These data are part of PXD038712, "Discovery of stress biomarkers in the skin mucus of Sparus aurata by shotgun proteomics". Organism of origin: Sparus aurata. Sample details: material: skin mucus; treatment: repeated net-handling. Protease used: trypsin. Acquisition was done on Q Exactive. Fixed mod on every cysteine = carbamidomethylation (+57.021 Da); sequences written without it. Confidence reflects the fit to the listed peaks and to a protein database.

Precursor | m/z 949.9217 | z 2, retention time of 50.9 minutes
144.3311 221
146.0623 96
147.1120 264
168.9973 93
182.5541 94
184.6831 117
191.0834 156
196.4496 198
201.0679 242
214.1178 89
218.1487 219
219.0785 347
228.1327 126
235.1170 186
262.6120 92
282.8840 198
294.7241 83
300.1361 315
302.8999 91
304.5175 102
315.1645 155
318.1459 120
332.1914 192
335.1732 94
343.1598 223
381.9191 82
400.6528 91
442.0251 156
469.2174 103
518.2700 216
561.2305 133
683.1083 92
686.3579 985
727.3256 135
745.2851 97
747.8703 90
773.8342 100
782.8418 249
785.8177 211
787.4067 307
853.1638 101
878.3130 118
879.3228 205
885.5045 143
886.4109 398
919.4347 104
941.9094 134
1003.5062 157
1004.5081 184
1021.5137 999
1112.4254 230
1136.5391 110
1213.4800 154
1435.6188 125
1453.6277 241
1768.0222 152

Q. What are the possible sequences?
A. MSVQDSDDPHTPAWNAK (prob. 99%)

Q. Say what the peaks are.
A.
- 1021.5137: y(9)
- 686.3579: y(6)
- 219.0785: b(2)
- 300.1361: b(3)-H2O
- 787.4067: y(7)
- 147.1120: y(1)
- 201.0679: b(2)-H2O
- 1453.6277: y(13)
- 1112.4254: b(10)
- 343.1598: int VQD
- 218.1487: y(2)
- 518.2700: y(4)
- 332.1914: y(3)
- 235.1170: int PH
- 1004.5081: y(9)-H2O 13C
- 1003.5062: y(9)-H2O
- 191.0834: a(2)
- 315.1645: y(3)-NH3
- 1213.4800: b(11)
- 561.2305: b(5)
- 228.1327: int VQ
- 1435.6188: y(13)-H2O
- 318.1459: b(3)
- 878.3130: b(8)
- 1136.5391: y(10)
- 469.2174: int PAWN
- 745.2851: b(7)-H2O

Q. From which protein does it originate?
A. Cadherin-1 (CDH1, A0A0E3DBY0), residues 419 to 435.

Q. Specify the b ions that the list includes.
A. b2, b3, b5, b8, b10 and b11.

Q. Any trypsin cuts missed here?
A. No site was missed.

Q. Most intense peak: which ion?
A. The ion at m/z 1021.5137 is y(9), corresponding to the last 9 residues (PHTPAWNAK), charge 1+.